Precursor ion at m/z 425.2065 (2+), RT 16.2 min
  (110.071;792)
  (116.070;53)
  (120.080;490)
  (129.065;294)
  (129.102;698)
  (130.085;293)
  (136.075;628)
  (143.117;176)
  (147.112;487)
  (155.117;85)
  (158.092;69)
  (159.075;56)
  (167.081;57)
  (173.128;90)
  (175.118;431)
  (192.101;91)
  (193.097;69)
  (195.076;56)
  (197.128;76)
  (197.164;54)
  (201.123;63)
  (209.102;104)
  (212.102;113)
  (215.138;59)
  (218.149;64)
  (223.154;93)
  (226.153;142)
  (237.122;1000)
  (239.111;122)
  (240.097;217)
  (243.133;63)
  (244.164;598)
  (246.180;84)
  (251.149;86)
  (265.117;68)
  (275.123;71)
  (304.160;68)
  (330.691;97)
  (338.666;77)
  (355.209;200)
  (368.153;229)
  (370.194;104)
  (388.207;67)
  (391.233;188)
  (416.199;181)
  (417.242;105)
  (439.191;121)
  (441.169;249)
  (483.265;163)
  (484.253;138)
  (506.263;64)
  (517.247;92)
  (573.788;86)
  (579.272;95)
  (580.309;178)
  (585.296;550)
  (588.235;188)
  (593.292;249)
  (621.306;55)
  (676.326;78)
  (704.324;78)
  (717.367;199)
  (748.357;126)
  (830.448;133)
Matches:
1. QQSDFPK (firm)
Modified residues: none | Molecular formula: C37H56N10O13 | Calculated mass: 848.4028 Da | Mass error: -5.2 ppm | Matched intensity: 35% | Cleavages seen: 5 of 6 | Organism: Homo sapiens | Stretches of unproven order: none
Peak assignments: 129.10: y1-H2O+, 244.16: y2+, 120.08: immonium F, 147.11: y1+, 130.09: y1-NH3+, 593.29: y5+, 441.17: b4-H2O+, 240.10: b2-NH3+, 588.24: b5-H2O+, 391.23: y3+, 416.20: parent-H2O++, 226.15: y2-H2O+, 239.11: b2-H2O+, 704.32: y6-NH3+, 506.26: y4+

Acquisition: The sample comes from Homo sapiens. Experimental condition: strain: A549; material: cell lysate immunoprecipitate; extract: anti-FLAG immunoprecipitation. Peptides were produced with trypsin as the protease. Instrument: Orbitrap Exploris 480, HCD.